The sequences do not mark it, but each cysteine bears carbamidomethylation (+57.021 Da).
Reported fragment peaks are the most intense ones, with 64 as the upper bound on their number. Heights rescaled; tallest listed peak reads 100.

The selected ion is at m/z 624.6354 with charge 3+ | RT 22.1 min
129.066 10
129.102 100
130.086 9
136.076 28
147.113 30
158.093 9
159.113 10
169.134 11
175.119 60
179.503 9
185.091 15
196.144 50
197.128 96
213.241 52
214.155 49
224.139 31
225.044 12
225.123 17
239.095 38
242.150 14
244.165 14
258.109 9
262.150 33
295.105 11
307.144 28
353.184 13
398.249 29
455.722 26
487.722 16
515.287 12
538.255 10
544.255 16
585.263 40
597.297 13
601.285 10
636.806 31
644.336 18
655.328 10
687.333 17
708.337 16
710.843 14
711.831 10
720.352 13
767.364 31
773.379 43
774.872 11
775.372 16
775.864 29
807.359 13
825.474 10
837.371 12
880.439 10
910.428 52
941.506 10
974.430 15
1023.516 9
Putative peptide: QLQETANLHEEEKM(+15.99)R
Confidence: 99%
Chemical formula: C76H126N24O29S
Calculated monoisotopic mass: 1870.8843 Da
Explained intensity: 40%
Cleavages seen: 11 of 14
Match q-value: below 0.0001
Protein: FERM domain-containing protein (DPMN_055454, A0A9D4CQT9)
Protein's organism: Dreissena polymorpha
Precursor neutral mass: 1870.884 Da
Stretches of unproven order: Q1-L2, Q3-E4
Ion assignments:
158.093,y1-NH3+
175.119,y1+
214.155,a2+
224.139,b2-H2O+
225.123,b2-NH3+
242.150,b2+
353.184,b3-NH3+
455.722,y7-CH4SO++
487.722,y7++
544.255,y8++
601.285,y9++
636.806,y10++
644.336,y5-CH4SO+
655.328,y11-CH4SO++
687.333,y11++
708.337,y5+
711.831,b12++
767.364,b7-H2O+
773.379,y6-CH4SO+
775.864,b13++
807.359,y13-NH3++
837.371,y6+
880.439,b8-H2O+
974.430,y7+
1023.516,y8-CH4SO+

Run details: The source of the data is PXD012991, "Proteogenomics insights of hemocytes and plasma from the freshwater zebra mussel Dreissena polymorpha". Sample source (organism): Dreissena polymorpha. The protein sample was treated with trypsin for digestion. Instrument: Q Exactive.